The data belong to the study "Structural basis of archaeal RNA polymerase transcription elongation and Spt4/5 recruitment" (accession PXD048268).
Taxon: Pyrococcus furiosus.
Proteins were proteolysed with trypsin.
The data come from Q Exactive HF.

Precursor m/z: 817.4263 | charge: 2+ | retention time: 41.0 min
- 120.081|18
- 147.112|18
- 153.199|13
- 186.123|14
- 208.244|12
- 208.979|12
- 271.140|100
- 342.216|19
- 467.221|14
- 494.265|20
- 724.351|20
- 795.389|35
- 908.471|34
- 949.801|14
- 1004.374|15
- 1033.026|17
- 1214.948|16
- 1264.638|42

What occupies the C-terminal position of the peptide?
K, lysine.

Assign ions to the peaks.
mz,ion
147.112,y1
494.265,y4
724.351,y6
795.389,y7
908.471,y8
1264.638,y11
271.140,b3
467.221,b5-NH3
120.081,immonium F

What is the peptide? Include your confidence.
VGNVNELLATEFAEK
Confidence in the match: confident, 99%

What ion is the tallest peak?
Ion: b3. m/z: 271.140. Corresponds to the first 3 residues (VGN), charge 1+.